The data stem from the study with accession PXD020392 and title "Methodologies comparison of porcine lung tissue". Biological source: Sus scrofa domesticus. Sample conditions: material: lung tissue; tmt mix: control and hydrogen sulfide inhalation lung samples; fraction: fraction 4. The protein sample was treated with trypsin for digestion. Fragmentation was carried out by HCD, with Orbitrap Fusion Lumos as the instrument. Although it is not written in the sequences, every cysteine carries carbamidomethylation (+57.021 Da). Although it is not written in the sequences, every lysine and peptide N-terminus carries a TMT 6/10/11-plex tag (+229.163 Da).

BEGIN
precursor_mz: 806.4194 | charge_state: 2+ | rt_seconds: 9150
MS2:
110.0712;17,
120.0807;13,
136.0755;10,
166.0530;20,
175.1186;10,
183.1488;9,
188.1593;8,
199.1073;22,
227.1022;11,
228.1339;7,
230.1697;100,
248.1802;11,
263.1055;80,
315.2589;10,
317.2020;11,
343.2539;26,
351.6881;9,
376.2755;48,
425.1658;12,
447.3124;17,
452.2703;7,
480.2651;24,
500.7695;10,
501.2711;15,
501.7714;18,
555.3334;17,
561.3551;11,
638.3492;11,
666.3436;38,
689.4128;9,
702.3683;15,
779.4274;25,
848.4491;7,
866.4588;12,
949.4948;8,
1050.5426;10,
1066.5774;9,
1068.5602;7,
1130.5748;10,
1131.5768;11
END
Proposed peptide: SYWLSTTAPLPM(+15.99)
Certainty: favoured
Close rivals: SYWLSTTAPIPM(+15.99) (outside chance)
Annotated peaks, assuming the first: [(136.0755, "immonium Y"), (166.0530, "y1"), (199.1073, "y2-64"), (230.1697, "tag ion"), (263.1055, "y2"), (317.2020, "b1"), (452.2703, "a2"), (480.2651, "b2"), (638.3492, "a3"), (666.3436, "b3"), (779.4274, "b4"), (848.4491, "b5-18"), (866.4588, "b5"), (949.4948, "b6-18"), (1050.5426, "b7-18"), (1068.5602, "b7")]